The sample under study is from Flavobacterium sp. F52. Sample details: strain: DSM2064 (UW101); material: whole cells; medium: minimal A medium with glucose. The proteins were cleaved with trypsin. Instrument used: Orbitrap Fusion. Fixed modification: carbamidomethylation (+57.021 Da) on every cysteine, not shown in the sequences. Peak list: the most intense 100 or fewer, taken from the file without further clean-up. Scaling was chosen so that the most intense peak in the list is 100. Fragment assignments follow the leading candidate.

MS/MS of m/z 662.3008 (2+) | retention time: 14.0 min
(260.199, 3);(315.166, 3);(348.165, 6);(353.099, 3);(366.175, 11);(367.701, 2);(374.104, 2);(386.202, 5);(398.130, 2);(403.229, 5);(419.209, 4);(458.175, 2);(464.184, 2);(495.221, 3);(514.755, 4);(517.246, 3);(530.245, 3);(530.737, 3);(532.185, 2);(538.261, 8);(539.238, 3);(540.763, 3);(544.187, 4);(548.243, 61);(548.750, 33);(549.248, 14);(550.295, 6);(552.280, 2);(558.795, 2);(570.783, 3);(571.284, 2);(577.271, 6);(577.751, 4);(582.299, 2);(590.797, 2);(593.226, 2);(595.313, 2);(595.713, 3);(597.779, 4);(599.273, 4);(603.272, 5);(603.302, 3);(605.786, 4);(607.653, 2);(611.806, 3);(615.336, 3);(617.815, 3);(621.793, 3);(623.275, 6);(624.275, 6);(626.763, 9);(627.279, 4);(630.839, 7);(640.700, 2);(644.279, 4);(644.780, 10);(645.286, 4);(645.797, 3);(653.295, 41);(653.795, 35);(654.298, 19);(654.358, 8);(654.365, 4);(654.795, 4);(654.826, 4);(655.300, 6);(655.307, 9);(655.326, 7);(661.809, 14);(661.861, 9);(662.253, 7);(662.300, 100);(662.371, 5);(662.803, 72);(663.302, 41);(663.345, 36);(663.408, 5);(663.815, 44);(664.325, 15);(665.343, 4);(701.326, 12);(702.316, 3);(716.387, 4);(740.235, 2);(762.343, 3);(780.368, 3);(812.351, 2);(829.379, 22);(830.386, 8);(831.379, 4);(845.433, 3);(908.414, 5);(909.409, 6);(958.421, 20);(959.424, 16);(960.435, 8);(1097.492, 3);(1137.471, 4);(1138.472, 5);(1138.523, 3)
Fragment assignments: y_4 (538.26); y_5 (701.33); y_6 (829.38); y_7 (958.42); y_8++ (548.24); y_9++ (597.78); b_3 (366.18); b_4 (495.22); b_5 (623.28); y_6-NH3 (812.35); y_8-H2O++ (539.24); b_3-H2O (348.17); p-H2O++ (653.30); p++ (662.30); y_8++ isotope (548.75); y_8++ 2nd isotope (549.25); p-H2O++ isotope (653.80); p-H2O++ 2nd isotope (654.30); p-H2O++ 3rd isotope (654.80); p++ isotope (662.80); p++ 2nd isotope (663.30); y_6 isotope (830.39); y_7 isotope (959.42); y_7 2nd isotope (960.44)
Best hit: EVHEQYEYAR
How sure: 0.99
Other candidates: -
Modified residues: none
Formula: C58H82N16O20
Error: -1.6 ppm
Share of listed intensity explained: 58%
Backbone bonds with an ion: 6 of 9
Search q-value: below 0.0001